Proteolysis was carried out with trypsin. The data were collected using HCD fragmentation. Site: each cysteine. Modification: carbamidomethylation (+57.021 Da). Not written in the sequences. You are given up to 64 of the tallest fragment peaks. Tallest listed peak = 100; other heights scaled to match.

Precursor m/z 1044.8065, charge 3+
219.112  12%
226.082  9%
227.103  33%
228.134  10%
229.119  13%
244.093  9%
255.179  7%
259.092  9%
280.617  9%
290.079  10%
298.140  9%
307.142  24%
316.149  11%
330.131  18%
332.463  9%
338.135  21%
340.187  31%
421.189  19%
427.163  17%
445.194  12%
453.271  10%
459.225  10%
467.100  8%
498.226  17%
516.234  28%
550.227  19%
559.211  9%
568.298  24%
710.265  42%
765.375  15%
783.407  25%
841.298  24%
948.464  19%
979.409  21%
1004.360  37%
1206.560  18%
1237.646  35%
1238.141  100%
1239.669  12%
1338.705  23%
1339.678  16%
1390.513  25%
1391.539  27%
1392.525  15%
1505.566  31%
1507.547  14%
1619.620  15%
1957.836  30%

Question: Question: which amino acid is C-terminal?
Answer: Lysine, i.e. K.

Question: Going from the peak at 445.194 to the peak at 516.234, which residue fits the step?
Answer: For a gap of 71.040, the match is alanine (A), with residue mass 71.037.

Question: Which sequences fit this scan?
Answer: SVEEALTAFVQPELLDGSNQYMCENCK
Chance of being right: 0.99

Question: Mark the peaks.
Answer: b3-H2O+ (298.14) | y2+ (307.14) | b3+ (316.15) | int(EEA) (330.13) | int(PEL) (340.19) | y3+ (421.19) | b4+ (445.19) | int(PELL) (453.27) | b5-H2O+ (498.23) | b5+ (516.23) | y4+ (550.23) | int(PELLD) (568.30) | y5+ (710.27) | y6+ (841.30) | b9+ (948.46) | y16++ (979.41) | y7+ (1004.36) | y11+ (1390.51) | y12+ (1505.57) | y16+ (1957.84)

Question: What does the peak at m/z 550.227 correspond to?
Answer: The ion y4+ accounts for m/z 550.227: the last 4 residues (ENCK), charge 1+.

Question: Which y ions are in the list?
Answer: y2, y3, y4, y5, y6, y7, y11, y12 and y16.

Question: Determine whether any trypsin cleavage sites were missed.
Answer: Zero missed sites.

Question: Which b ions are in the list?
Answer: b3, b4, b5 and b9.